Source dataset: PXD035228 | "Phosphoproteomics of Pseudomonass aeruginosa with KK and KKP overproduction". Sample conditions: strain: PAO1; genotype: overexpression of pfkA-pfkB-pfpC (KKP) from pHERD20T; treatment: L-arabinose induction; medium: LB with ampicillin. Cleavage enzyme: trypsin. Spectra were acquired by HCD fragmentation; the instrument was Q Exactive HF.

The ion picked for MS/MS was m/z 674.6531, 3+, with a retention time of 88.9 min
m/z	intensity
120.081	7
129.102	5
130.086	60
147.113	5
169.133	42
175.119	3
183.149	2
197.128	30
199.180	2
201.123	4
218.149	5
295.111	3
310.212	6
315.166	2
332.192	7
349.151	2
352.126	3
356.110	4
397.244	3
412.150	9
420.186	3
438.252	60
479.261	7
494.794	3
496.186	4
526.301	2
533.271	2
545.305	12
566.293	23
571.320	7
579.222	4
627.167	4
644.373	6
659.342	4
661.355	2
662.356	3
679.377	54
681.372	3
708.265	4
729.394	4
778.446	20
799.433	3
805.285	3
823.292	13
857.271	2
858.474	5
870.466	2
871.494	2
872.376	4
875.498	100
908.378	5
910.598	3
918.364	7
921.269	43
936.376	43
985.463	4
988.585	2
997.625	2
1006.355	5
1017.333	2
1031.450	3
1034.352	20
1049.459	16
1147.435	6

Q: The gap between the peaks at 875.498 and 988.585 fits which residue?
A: Difference 113.087, in line with leucine or isoleucine (L/I) (residue mass 113.084).

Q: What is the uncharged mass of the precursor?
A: (m/z − 1.00728) × 3 = 2020.937 Da.

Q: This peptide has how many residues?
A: 17 residues in total.

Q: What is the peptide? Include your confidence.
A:
1. M(+15.99)FSNT(+79.97)EDLLPVISFNAK | high, 85%
2. M(+15.99)FS(+79.97)NTEDLLPVISFNAK | very low, 10%

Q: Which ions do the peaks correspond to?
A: y1 147.113 | y2 218.149 | y3 332.192 | y4 479.261 | y5 566.293 | y6 679.377 | y7 778.446 | y8 875.498 | y8(2+) 438.252 | y9 988.585 | y9(2+) 494.794 | b2 295.111 | b4 496.186 | b7 921.269 | b8 1034.352 | b9 1147.435 | y1-18 129.102 | y1-17 130.086 | y2-17 201.123 | y3-17 315.166 | y6-17 662.356 | y8-17 858.474 | b5-98 579.222 | b6-98 708.265 | b7-98 823.292 | b7-64 857.271 | b8-98 936.376 | b8-17 1017.333 | b9-98 1049.459 | a8 1006.355 | internal PV-28 169.133 | internal PV 197.128 | internal LPV 310.212 | internal FSN 349.151 | internal PVIS 397.244 | internal SFNA 420.186 | immonium F 120.081

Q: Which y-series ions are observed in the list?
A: y1, y2, y3, y4, y5, y6, y7, y8 and y9.